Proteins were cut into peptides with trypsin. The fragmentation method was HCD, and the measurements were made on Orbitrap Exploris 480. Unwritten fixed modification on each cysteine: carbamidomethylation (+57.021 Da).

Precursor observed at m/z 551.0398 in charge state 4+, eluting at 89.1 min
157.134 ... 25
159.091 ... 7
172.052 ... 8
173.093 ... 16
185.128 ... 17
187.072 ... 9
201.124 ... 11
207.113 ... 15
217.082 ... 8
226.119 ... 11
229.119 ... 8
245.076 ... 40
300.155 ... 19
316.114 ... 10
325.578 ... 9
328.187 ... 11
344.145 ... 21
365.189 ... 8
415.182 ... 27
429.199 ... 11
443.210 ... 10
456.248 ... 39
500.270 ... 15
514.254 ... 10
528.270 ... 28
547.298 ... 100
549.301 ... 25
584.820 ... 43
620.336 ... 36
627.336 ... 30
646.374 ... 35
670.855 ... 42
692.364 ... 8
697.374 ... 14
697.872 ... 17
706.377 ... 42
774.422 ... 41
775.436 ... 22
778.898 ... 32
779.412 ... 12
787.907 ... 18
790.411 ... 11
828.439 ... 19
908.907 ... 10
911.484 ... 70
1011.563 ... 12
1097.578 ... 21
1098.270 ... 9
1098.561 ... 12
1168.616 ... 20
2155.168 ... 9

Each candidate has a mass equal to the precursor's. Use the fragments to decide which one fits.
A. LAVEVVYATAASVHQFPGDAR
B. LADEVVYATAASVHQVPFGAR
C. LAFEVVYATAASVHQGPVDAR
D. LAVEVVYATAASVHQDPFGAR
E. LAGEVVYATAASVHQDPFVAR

Option B.

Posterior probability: 0.99
Peak assignments: 547.30: y(5); 646.37: y(6) +V; 774.42: y(7) +Q; 911.48: y(8) +H; 456.25: y(8) 2+; 1097.58: y(10) +SV; 549.30: y(10) 2+; 1168.62: y(11) +A; 584.82: y(11) 2+; 620.34: y(12) 2+ +A; 670.86: y(13) 2+ +T; 706.38: y(14) 2+ +A; 787.91: y(15) 2+ +Y; 185.13: b(2) +LA; 300.16: b(3) +D; 429.20: b(4) +E; 528.27: b(5) +V; 627.34: b(6) +V; 790.41: b(7) +Y; 697.37: y(14)-H2O 2+; 697.87: y(14)-NH3 2+; 778.90: y(15)-H2O 2+; 828.44: y(16)-H2O 2+; 157.13: a(2); 500.27: a(5); 173.09: internal AT; 187.07: internal AD; 201.12: internal EV-CO; 217.08: internal DE-CO; 229.12: internal EV; 245.08: internal DE; 316.11: internal ADE; 328.19: internal EVV; 344.15: internal DEV; 415.18: internal ADEV